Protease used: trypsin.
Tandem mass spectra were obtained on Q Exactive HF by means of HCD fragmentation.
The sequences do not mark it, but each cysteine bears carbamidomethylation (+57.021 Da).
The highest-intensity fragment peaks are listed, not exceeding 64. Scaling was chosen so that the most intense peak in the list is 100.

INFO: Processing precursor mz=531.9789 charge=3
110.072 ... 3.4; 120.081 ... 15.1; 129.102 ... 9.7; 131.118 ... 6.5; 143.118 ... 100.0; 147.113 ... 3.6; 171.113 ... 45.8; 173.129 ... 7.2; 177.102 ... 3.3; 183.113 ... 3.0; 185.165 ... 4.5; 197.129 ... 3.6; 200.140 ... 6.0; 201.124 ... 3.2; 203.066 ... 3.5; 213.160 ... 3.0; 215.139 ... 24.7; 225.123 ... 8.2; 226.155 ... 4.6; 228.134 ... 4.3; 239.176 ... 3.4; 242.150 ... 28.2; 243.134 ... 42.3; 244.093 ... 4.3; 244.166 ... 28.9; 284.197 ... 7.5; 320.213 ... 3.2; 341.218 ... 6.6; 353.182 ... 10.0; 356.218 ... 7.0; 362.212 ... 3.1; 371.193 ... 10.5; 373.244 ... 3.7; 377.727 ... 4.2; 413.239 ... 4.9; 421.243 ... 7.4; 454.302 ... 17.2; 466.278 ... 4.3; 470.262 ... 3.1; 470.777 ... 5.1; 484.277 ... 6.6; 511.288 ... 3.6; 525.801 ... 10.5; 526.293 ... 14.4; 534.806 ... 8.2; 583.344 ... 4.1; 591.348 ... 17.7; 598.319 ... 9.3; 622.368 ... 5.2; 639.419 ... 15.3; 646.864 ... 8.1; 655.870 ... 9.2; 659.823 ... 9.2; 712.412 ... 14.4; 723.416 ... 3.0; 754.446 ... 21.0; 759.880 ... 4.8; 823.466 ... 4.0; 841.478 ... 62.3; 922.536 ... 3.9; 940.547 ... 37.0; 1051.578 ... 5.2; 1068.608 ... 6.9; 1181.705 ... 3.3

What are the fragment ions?
y1-H2O 129.102, a2 143.118, y1 147.113, b2 171.113, internal VL-CO 185.165, internal QV-CO 200.140, internal SN[Deamidated] 203.066, internal VL 213.160, internal LE-CO 215.139, internal LE-H2O 225.123, y2-H2O 226.155, internal QV 228.134, internal LQ 242.150, internal LE 243.134, y2 244.166, b3 284.197, y6^2 320.213, internal LQV 341.218, internal ELQ-H2O 353.182, internal LEL 356.218, internal ELQ 371.193, y7^2 377.727, b4 413.239, y8^2 421.243, y4 454.302, internal ELQV 470.262, y9^2 470.777, internal LELQ 484.277, y10-H2O^2 525.801, y10^2 534.806, y11^2 591.348, y6 639.419, y12-H2O^2 646.864, y12^2 655.870, y13^2 712.412, y7 754.446, y8 841.478, y9-H2O 922.536, y9 940.547, y10-NH3 1051.578, y10 1068.608

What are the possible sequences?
{"AVLELQVSN[Deamidated]GKPLPK": 0.99}

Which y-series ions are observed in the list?
y1, y2, y4, y6, y7, y8, y9, y10, y11, y12 and y13.

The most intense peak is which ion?
The ion observed at m/z 143.118 is a2. It represents the first 2 residues (AV), charge 1+, minus CO.